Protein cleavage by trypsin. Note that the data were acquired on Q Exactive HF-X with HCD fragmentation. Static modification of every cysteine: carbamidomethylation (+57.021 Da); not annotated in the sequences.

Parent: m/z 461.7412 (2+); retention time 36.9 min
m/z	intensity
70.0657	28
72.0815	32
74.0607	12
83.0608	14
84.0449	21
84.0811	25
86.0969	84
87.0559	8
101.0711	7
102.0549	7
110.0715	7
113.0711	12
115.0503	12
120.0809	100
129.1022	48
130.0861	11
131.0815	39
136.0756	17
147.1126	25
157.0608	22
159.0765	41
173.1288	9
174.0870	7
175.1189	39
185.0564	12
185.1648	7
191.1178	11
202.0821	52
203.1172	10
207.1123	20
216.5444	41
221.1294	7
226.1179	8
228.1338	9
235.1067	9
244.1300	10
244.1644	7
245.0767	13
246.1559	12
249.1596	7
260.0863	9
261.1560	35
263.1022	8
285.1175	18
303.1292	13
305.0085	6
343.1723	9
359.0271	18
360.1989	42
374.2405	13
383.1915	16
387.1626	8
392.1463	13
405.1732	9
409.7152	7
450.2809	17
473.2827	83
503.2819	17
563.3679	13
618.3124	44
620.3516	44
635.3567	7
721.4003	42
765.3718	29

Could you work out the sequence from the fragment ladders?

In neutral form, the 2+ precursor at m/z 461.7412 has a mass of 921.468 Da.

y fragments, read from the C-terminus, starting with one water and one proton (19.018):
y1 175.1189: +156.1011 = R
y2 246.1559: +71.0370 = A
y3 360.1989: +114.0430 = N
y4 473.2827: +113.0838 = L/I
y5 620.3516: +147.0689 = F
y6 721.4003: +101.0487 = T
Step from the final y ion to the whole peptide (MH+): 201.07 = a gap, perhaps N + S

b ladder from the N-terminus, baseline proton = 1.007:
b2 202.0821: +201.0748 = a gap, perhaps N + S
b3 303.1292: +101.0471 = T

These steps get as far as {201.0748}TFLNAR, leaving the gaps open. L stands for leucine or isoleucine, which have the same mass.

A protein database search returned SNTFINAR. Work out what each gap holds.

201.0748: SN, 201.075 by calculation
Its calculated mass is 921.467 Da, and the precursor gives 921.468.

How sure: 99%
Labelled peaks: 74.0607 [imm T]; 86.0969 [imm L/I]; 87.0559 [imm N]; 120.0809 [imm F]; 174.0870 [a2]; 175.1189 [y1]; 185.0564 [b2-NH3]; 202.0821 [b2]; 228.1338 [int IN]; 246.1559 [y2]; 285.1175 [b3-H2O]; 303.1292 [b3]; 343.1723 [y3-NH3]; 360.1989 [y3]; 409.7152 [y7-NH3(2+)]; 473.2827 [y4]; 620.3516 [y5]; 721.4003 [y6]